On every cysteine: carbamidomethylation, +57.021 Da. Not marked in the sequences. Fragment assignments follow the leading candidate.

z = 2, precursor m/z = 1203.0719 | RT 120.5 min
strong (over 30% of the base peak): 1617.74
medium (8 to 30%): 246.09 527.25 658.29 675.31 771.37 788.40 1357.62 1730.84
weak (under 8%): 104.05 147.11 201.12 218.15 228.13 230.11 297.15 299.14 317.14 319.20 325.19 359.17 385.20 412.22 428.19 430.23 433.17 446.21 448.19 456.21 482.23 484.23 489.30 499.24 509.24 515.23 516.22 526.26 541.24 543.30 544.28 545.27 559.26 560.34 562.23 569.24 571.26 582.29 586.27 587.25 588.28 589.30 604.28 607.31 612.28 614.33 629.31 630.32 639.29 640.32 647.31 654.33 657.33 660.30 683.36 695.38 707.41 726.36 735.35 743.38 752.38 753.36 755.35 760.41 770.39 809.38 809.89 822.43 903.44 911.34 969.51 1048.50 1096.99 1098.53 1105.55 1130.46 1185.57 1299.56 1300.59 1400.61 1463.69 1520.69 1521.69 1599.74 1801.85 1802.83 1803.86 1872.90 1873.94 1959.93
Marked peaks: 147.11 = y1 +K; 218.15 = y2 +A; 319.20 = y3 +T; 489.30 = y5 +GL; 560.34 = y6 +A; 707.41 = y7 +F; 822.43 = y8 +D; 969.51 = y9 +F; 1098.53 = y10 +E; 1185.57 = y11 +S; 1300.59 = y12 +D; 1357.62 = y13 +G; 1520.69 = y14 +Y; 1617.74 = y15 +P; 809.38 = y15++; 1730.84 = y16 +L; 1801.85 = y17 +A; 1872.90 = y18 +A; 1959.93 = y19 +S; 246.09 = b2 +MN; 359.17 = b3 +L; 446.21 = b4 +S; 604.28 = b6 +SA; 675.31 = b7 +A; 788.40 = b8 +L; 1048.50 = b10 +PY; 201.12 = y2-NH3; 1599.74 = y15-H2O; 428.19 = b4-H2O; 515.23 = b5-H2O; 586.27 = b6-H2O; 587.25 = b6-NH3; 658.29 = b7-NH3; 770.39 = b8-H2O; 771.37 = b8-NH3; 647.31 = a7; 228.13 = int(NL); 230.11 = int(SAA); 317.14 = int(SSAA); 433.17 = int(PYGD); 104.05 = immonium M; 1521.69 = y14 M+1
Best match: MNLSSAALPYGDSEFDFAGLTAK - 99%
Elemental formula: C107H161N25O36S | Calculated monoisotopic mass: 2404.1257 Da | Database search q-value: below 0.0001 | Precursor neutral mass: 2404.129 Da | Residues the ladder does not order: M1-N2, G19-L20

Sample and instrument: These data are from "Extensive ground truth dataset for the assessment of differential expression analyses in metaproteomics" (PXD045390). The proteins were cleaved with trypsin. Note that the data were acquired on Orbitrap Exploris 480 with HCD fragmentation.